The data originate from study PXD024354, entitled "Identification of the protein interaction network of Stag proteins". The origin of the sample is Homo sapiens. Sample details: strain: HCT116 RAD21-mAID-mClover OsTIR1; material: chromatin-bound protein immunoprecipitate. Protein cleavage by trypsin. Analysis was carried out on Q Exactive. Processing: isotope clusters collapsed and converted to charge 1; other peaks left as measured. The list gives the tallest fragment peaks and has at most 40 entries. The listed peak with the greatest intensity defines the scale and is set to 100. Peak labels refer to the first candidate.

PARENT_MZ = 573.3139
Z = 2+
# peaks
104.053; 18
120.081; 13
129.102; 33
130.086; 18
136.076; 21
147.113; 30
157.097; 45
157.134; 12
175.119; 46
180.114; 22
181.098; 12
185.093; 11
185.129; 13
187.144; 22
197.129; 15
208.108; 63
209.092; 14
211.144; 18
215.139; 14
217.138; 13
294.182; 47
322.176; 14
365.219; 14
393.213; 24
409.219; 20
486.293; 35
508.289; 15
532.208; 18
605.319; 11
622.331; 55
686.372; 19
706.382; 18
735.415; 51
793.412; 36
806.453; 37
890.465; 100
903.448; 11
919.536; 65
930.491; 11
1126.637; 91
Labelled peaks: 147.113 [y1] | 706.382 [y6] | 793.412 [y7] | 890.465 [y8] | 157.097 [b2] | 130.086 [y1-NH3] | 129.102 [a2] | 532.208 [int(PSTMD)] | 104.053 [imm(M)]
Candidate peptides:
  VGVPSTMDLVK - firm, 99%
PTMs: none | Theoretical neutral mass: 1144.6162 Da | Bonds covered: 5 of 10 | Organism: Homo sapiens | Neutral mass: 1144.613 Da | Order taken from the database: V1-G2, T6-V10